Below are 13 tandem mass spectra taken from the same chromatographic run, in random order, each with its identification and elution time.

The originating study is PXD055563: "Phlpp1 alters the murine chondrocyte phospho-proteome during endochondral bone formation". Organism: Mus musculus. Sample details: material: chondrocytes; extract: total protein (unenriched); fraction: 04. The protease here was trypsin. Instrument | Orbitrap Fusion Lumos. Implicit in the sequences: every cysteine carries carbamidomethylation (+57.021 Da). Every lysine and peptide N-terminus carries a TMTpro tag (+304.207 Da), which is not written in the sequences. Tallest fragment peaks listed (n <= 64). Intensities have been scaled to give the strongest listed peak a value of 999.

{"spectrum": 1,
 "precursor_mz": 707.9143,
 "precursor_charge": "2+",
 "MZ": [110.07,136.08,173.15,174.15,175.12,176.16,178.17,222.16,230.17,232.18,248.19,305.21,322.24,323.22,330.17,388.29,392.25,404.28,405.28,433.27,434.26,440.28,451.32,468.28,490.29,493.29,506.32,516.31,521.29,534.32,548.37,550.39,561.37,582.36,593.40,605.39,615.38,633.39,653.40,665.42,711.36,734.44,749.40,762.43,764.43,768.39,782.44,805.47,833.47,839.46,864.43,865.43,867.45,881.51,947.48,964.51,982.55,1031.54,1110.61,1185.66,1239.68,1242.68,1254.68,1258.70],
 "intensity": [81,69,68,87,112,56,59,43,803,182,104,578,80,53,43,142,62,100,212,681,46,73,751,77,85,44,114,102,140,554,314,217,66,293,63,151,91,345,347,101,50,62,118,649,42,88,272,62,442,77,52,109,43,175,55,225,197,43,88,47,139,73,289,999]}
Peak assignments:
m/z 451.32: y1 +K
m/z 582.36: y2 +M
m/z 653.40: y3 +A
m/z 782.44: y4 +E
m/z 881.51: y5 +V
m/z 982.55: y6 +T
m/z 433.27: b1 +Q
m/z 534.32: b2 +T
m/z 633.39: b3 +V
m/z 762.43: b4 +E
m/z 833.47: b5 +A
m/z 964.51: b6 +M
m/z 764.43: y4-H2O
m/z 516.31: b2-H2O
m/z 615.38: b3-H2O
m/z 947.48: b6-NH3
m/z 405.28: a1
m/z 506.32: a2
m/z 605.39: a3
m/z 734.44: a4
m/z 805.47: a5
m/z 330.17: TVE internal
m/z 305.21: whole tag
Candidate: QTVEAMK
Reliability: high
Eluted at 54.9 min

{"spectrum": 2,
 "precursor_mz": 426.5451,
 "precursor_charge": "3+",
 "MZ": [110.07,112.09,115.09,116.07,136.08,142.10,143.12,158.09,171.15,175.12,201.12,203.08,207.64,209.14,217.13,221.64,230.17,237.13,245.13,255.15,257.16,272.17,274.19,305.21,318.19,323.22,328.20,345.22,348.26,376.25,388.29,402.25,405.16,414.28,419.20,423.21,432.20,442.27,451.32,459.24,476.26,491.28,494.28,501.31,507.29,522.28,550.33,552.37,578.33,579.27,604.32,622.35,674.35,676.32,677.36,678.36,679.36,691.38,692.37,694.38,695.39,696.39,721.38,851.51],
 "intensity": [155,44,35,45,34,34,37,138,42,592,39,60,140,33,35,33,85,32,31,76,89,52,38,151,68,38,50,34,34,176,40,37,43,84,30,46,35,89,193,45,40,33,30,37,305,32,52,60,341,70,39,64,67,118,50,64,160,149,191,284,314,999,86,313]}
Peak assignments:
m/z 175.12: y1 +R
m/z 272.17: y2 +P
m/z 432.20: y3 +C
m/z 579.27: y4 +F
m/z 676.32: y5 +P
m/z 442.27: b1 +H
m/z 221.64: b1^2
m/z 158.09: y1-NH3
m/z 255.15: y2-NH3
m/z 414.28: a1
m/z 405.16: CPF internal
m/z 110.07: H immonium
m/z 112.09: R-NH3 immonium
m/z 305.21: whole tag
Candidate: HCPFCPR
Reliability: high
Eluted at 37.7 min

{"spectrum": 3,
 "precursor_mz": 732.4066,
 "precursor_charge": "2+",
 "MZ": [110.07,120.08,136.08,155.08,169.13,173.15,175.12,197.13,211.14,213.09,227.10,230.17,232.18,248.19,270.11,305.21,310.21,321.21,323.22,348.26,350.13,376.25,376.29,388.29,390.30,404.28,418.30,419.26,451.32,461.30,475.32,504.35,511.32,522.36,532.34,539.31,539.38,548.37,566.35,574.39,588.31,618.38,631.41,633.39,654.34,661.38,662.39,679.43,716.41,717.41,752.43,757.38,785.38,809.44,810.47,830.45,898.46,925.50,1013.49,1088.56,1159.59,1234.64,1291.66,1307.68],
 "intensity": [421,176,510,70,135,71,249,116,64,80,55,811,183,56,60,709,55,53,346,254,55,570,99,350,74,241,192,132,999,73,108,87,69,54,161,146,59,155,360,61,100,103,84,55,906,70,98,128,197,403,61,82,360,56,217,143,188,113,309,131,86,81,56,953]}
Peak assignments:
m/z 451.32: y1 +K
m/z 566.35: y2 +D
m/z 679.43: y3 +L
m/z 810.47: y4 +M
m/z 925.50: y5 +D
m/z 1088.56: y6 +Y
m/z 376.25: b1 +A
m/z 539.31: b2 +Y
m/z 654.34: b3 +D
m/z 785.38: b4 +M
m/z 898.46: b5 +L
m/z 1013.49: b6 +D
m/z 348.26: a1
m/z 511.32: a2
m/z 757.38: a4
m/z 136.08: Y immonium
m/z 305.21: whole tag
Candidate: AYDMLDK
Reliability: high
Eluted at 78.0 min

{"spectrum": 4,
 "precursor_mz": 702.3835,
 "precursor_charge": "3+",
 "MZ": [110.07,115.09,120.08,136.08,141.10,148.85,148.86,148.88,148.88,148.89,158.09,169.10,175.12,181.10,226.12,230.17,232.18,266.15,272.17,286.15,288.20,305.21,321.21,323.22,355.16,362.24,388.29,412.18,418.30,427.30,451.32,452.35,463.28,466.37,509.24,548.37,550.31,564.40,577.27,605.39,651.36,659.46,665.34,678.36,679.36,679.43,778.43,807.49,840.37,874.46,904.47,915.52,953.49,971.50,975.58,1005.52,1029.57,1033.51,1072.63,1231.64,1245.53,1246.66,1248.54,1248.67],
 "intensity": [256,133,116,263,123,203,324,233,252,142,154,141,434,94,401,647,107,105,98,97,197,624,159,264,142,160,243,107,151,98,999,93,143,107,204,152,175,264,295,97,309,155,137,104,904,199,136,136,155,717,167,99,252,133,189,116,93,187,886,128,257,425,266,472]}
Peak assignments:
m/z 451.32: y1 +K
m/z 564.40: y2 +L
m/z 679.43: y3 +D
m/z 807.49: y4 +Q
m/z 975.58: y6 +PA
m/z 1072.63: y7 +P
m/z 362.24: b1 +G
m/z 463.28: b2 +T
m/z 550.31: b3 +S
m/z 679.36: b4 +E
m/z 904.47: b6 +PQ
m/z 1033.51: b7 +E
m/z 651.36: a4
m/z 1005.52: a7
m/z 266.15: PPA internal
m/z 355.16: EPQ internal
m/z 412.18: PAQD internal
m/z 509.24: PPAQD internal
m/z 305.21: whole tag
Candidate: GTSEPQEPPAQDLK
Reliability: high
Eluted at 58.2 min

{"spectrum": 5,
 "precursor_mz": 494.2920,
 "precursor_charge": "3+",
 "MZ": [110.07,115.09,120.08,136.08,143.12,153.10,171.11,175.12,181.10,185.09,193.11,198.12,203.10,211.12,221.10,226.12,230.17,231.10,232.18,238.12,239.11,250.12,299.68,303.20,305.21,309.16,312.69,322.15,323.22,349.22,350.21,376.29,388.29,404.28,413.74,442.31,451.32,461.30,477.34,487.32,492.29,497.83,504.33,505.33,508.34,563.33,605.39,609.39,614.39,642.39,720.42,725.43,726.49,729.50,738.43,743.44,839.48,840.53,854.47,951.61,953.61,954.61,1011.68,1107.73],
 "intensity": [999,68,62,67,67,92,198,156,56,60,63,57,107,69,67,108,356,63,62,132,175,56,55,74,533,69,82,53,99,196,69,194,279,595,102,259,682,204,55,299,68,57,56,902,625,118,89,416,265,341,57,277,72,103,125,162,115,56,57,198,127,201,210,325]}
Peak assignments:
m/z 451.32: y1 +K
m/z 508.34: y2 +G
m/z 609.39: y3 +T
m/z 738.43: y4 +E
m/z 839.48: y5 +T
m/z 404.28: b1 +V
m/z 505.33: b2 +T
m/z 642.39: b3 +H
m/z 743.44: b4 +T
m/z 720.42: y4-H2O
m/z 487.32: b2-H2O
m/z 312.69: b3-H2O^2
m/z 725.43: b4-H2O
m/z 854.47: b5-H2O
m/z 376.29: a1
m/z 477.34: a2
m/z 614.39: a3
m/z 203.10: TE-CO internal
m/z 211.12: TH-CO internal
m/z 221.10: TH-H2O internal
m/z 231.10: TE internal
m/z 239.11: TH internal
m/z 110.07: H immonium
m/z 305.21: whole tag
Candidate: VTHTETGK
Reliability: high
Eluted at 33.6 min

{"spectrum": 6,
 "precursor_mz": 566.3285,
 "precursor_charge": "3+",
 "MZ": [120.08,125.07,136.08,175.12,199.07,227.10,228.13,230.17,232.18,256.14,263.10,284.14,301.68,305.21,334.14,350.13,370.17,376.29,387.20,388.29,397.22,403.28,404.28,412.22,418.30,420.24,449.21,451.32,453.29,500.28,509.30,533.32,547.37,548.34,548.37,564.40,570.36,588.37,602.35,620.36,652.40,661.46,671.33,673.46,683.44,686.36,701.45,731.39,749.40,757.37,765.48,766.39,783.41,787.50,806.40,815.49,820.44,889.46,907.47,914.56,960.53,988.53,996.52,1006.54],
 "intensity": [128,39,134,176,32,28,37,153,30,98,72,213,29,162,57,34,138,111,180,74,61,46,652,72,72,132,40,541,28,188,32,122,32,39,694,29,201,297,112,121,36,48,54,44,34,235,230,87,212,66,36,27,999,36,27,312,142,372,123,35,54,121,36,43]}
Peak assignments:
m/z 175.12: y1 +R
m/z 387.20: y3 +PD
m/z 500.28: y4 +L
m/z 686.36: y5 +W
m/z 783.41: y6 +P
m/z 996.52: y8 +NV
m/z 404.28: b1 +V
m/z 588.37: b3 +PS
m/z 701.45: b4 +L
m/z 815.49: b5 +N
m/z 914.56: b6 +V
m/z 370.17: y3-NH3
m/z 766.39: y6-NH3
m/z 570.36: b3-H2O
m/z 683.44: b4-H2O
m/z 376.29: a1
m/z 673.46: a4
m/z 787.50: a5
m/z 228.13: LN internal
m/z 256.14: PW-CO internal
m/z 284.14: PW internal
m/z 397.22: PWL internal
m/z 412.22: PSLN internal
m/z 305.21: whole tag
Candidate: VPSLNVPWLPDR
Reliability: high
Eluted at 111.9 min

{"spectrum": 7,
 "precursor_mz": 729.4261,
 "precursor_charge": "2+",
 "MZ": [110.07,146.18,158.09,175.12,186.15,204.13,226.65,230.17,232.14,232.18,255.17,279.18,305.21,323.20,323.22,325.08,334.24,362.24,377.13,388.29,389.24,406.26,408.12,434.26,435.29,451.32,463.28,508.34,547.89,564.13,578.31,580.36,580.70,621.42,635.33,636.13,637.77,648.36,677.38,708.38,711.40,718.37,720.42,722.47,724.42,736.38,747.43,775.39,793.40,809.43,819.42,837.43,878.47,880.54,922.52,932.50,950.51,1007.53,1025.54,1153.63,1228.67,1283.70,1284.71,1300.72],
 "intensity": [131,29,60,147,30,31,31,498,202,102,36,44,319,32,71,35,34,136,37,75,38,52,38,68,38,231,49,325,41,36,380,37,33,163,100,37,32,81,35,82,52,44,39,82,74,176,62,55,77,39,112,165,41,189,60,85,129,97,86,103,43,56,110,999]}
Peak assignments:
m/z 451.32: y1 +K
m/z 508.34: y2 +G
m/z 621.42: y3 +L
m/z 722.47: y4 +T
m/z 880.54: y6 +GT
m/z 362.24: b1 +G
m/z 463.28: b2 +T
m/z 578.31: b3 +D
m/z 635.33: b4 +G
m/z 736.38: b5 +T
m/z 837.43: b6 +T
m/z 950.51: b7 +L
m/z 1007.53: b8 +G
m/z 718.37: b5-H2O
m/z 819.42: b6-H2O
m/z 932.50: b7-H2O
m/z 334.24: a1
m/z 435.29: a2
m/z 708.38: a5
m/z 809.43: a6
m/z 922.52: a7
m/z 720.42: p-H2O^2
m/z 305.21: whole tag
Candidate: GTDGTTLGK
Reliability: high
Eluted at 51.4 min

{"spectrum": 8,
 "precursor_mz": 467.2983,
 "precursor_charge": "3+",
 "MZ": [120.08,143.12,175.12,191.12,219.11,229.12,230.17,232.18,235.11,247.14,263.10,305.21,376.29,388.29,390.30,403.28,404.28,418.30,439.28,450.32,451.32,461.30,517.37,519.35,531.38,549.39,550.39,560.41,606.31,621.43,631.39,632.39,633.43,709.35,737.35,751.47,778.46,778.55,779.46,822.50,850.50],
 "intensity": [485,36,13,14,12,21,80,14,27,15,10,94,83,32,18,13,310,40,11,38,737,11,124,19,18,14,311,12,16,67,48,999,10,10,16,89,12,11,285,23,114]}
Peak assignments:
m/z 451.32: y1 +K
m/z 550.39: y2 +V
m/z 621.43: y3 +A
m/z 404.28: b1 +V
m/z 517.37: b2 +I
m/z 632.39: b3 +D
m/z 779.46: b4 +F
m/z 850.50: b5 +A
m/z 751.47: y4-NH3
m/z 376.29: a1
m/z 822.50: a5
m/z 191.12: FA-CO internal
m/z 219.11: FA internal
m/z 229.12: ID internal
m/z 235.11: DF-CO internal
m/z 263.10: DF internal
m/z 120.08: F immonium
m/z 305.21: whole tag
Candidate: VIDFAVK
Reliability: high
Eluted at 96.2 min

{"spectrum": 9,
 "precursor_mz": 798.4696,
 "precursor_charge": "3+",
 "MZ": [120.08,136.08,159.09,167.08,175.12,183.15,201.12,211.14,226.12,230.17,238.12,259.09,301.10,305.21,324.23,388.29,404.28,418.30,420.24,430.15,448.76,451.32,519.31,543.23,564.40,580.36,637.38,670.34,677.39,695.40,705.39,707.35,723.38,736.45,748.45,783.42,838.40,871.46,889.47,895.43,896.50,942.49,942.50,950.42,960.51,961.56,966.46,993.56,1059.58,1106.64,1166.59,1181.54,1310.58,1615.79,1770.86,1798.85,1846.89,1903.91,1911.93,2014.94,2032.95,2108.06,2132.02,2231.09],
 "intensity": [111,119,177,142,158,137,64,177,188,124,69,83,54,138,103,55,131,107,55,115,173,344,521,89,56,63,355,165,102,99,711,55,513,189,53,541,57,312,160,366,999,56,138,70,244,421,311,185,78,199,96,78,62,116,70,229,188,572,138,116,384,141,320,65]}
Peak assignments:
m/z 451.32: y1 +K
m/z 580.36: y2 +E
m/z 637.38: y3 +G
m/z 736.45: y4 +V
m/z 961.56: y6 +PQ
m/z 420.24: b1 +D
m/z 670.34: b3 +YS
m/z 783.42: b4 +L
m/z 896.50: b5 +L
m/z 993.56: b6 +P
m/z 1106.64: b7 +L
m/z 324.23: LLP internal
m/z 136.08: Y immonium
m/z 305.21: whole tag
Candidate: DYSLLPLLAAAPQVGEK
Reliability: high
Eluted at 121.7 min

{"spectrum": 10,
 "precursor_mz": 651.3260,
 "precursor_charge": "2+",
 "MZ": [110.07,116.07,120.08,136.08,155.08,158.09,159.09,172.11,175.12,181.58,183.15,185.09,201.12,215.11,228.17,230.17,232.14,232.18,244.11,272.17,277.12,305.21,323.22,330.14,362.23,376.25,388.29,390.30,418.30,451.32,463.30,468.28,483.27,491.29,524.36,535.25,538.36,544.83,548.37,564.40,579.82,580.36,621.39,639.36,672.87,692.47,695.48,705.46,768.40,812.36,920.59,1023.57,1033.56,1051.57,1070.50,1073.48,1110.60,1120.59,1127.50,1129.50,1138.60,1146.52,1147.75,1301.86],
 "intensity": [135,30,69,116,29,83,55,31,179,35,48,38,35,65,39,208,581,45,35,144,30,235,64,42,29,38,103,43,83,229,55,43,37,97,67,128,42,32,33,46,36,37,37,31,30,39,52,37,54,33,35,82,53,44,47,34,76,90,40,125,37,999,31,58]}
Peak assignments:
m/z 175.12: y1 +R
m/z 232.14: y2 +G
m/z 535.25: y5 +STD
m/z 491.29: b1 +W
m/z 1070.50: b6
m/z 158.09: y1-NH3
m/z 215.11: y2-NH3
m/z 330.14: y3-NH3
m/z 463.30: a1
m/z 120.08: F immonium
m/z 159.09: W immonium
m/z 305.21: whole tag
Candidate: WFESTDGR
Reliability: high
Eluted at 72.8 min

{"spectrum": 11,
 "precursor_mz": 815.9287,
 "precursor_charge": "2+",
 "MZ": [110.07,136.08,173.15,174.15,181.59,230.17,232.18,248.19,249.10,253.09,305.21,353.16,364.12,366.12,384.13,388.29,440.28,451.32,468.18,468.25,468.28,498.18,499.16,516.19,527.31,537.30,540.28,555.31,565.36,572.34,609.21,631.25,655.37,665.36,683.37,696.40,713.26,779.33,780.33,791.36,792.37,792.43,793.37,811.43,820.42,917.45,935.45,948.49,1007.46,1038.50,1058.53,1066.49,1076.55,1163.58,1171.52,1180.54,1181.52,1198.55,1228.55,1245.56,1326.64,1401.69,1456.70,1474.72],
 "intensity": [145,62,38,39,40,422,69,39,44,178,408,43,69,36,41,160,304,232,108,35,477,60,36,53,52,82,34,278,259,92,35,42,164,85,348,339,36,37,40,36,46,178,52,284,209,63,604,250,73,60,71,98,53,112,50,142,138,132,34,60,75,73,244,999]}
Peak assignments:
m/z 451.32: y1 +K
m/z 565.36: y2 +N
m/z 696.40: y3 +M
m/z 811.43: y4 +D
m/z 948.49: y5 +H
m/z 1076.55: y6 +Q
m/z 1163.58: y7 +S
m/z 468.28: b1 +Y
m/z 555.31: b2 +S
m/z 683.37: b3 +Q
m/z 820.42: b4 +H
m/z 935.45: b5 +D
m/z 1066.49: b6 +M
m/z 1180.54: b7 +N
m/z 537.30: b2-H2O
m/z 665.36: b3-H2O
m/z 917.45: b5-H2O
m/z 440.28: a1
m/z 527.31: a2
m/z 655.37: a3
m/z 792.43: a4
m/z 1038.50: a6
m/z 253.09: HD internal
m/z 353.16: SQH internal
m/z 384.13: HDM internal
m/z 468.18: SQHD internal
m/z 498.18: HDMN internal
m/z 110.07: H immonium
m/z 136.08: Y immonium
m/z 305.21: whole tag
Candidate: YSQHDMNK
Reliability: high
Eluted at 39.4 min

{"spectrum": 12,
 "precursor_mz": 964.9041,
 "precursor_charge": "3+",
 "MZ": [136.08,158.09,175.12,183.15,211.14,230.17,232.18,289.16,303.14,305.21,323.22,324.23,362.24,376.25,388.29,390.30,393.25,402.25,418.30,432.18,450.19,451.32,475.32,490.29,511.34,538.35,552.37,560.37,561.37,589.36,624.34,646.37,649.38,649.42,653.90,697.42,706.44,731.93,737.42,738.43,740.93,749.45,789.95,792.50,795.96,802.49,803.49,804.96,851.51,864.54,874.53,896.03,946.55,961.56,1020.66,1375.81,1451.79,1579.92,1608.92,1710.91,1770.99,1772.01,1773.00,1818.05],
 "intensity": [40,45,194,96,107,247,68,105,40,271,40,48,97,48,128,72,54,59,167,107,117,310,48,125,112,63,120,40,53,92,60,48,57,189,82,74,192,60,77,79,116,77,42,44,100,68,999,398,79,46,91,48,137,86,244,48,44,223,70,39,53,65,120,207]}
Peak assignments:
m/z 451.32: y1 +K
m/z 552.37: y2 +T
m/z 649.42: y3 +P
m/z 706.44: y4 +G
m/z 803.49: y5 +P
m/z 402.25: y5^2
m/z 874.53: y6 +A
m/z 961.56: y7 +S
m/z 362.24: b1 +G
m/z 490.29: b2 +Q
m/z 589.36: b3 +V
m/z 511.34: b4^2 +K
m/z 653.90: b7^2 +PST
m/z 697.42: b8^2 +S
m/z 740.93: b9^2 +S
m/z 1608.92: b10 +Q
m/z 804.96: b10^2
m/z 393.25: y5-H2O^2
m/z 1375.81: b8-H2O
m/z 731.93: b9-H2O^2
m/z 795.96: b10-H2O^2
m/z 561.37: a3
m/z 183.15: PI-CO internal
m/z 211.14: PI internal
m/z 324.23: PIL internal
m/z 305.21: whole tag
Candidate: GQVKPSTSSQPILSAPGPTK
Reliability: high
Eluted at 70.3 min

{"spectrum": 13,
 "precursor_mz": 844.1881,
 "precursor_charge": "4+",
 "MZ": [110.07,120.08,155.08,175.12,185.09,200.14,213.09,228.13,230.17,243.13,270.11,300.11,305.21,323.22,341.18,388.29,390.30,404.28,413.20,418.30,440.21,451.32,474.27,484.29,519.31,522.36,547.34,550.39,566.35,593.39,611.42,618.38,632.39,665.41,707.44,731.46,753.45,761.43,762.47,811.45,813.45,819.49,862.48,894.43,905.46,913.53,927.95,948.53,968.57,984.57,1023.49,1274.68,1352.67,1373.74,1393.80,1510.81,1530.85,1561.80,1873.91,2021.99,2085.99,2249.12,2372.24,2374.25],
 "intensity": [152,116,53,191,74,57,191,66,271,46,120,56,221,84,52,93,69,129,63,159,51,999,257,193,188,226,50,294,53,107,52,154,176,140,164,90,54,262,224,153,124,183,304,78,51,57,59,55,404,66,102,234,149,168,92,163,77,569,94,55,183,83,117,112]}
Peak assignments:
m/z 451.32: y1 +K
m/z 550.39: y2 +V
m/z 665.41: y3 +D
m/z 762.47: y4 +P
m/z 819.49: y5 +G
m/z 948.53: y6 +E
m/z 404.28: b1 +V
m/z 519.31: b2 +D
m/z 632.39: b3 +L
m/z 761.43: b4 +E
m/z 862.48: b5 +T
m/z 1274.68: b9
m/z 1373.74: b10 +V
m/z 1510.81: b11 +H
m/z 1873.91: b14 +M[+15.9949]ES
m/z 2085.99: b16 +PD
m/z 2021.99: b16-CH4SO
m/z 2249.12: b18-CH4SO
m/z 155.08: GP internal
m/z 185.09: PS internal
m/z 200.14: IN-CO internal
m/z 213.09: PD internal
m/z 228.13: IN internal
m/z 243.13: LE internal
m/z 270.11: GPD internal
m/z 413.20: PSLD internal
m/z 440.21: PDIN internal
m/z 110.07: H immonium
m/z 305.21: whole tag
Candidate: VDLETPSLDVHM[+15.9949]ESPDINIEGPDVK
Reliability: high
Eluted at 97.5 min